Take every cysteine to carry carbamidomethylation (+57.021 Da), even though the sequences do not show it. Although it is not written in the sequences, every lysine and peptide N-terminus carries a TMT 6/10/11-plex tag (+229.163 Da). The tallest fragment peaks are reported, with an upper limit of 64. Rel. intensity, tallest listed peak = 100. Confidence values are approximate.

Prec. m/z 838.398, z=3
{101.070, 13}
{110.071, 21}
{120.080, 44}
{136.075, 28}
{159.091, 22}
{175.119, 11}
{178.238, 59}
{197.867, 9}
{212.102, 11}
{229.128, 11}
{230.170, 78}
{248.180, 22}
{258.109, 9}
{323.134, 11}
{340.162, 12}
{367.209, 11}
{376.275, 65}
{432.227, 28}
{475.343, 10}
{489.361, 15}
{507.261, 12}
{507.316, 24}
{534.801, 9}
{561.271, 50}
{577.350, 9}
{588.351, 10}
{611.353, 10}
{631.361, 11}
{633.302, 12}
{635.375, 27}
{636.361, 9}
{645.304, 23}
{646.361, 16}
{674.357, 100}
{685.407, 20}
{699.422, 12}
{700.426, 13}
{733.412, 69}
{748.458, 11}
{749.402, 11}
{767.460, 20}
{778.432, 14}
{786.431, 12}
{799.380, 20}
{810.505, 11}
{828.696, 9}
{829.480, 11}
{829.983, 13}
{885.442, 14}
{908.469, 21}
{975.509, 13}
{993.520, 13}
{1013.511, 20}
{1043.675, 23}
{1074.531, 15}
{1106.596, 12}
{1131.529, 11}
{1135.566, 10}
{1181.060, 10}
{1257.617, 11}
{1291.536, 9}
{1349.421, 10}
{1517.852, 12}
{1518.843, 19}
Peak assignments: {"y1 +K": 376.275, "y2 +M": 507.316, "y3 +E": 636.361, "y4 +P": 733.412, "y4(2+)": 367.209, "y7 +TDW": 1135.566, "b2 +SD": 432.227, "b3 +E": 561.271, "b4 +L": 674.357, "b6 +PN": 885.442, "b7 +Q": 1013.511, "a4": 646.361, "int PNQ": 340.162, "imm. Q": 101.070, "imm. W": 159.091, "cleaved tag": 230.170}
Match: SDELPNQMSM(ox)TDWPEMK - low or SDELPNQM(ox)SMTDWPEMK - low
Same sequence; the site is what is uncertain.
Protein match: Alpha-methylacyl-CoA racemase (SLC45A2, A0ABI7Y157); Precursor neutral mass: 2512.172 Da

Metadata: Derived from Felis catus. Conditions of this sample: material: kidney cortex. Enzyme used for proteolysis: trypsin. Acquisition was done on Orbitrap Fusion Lumos.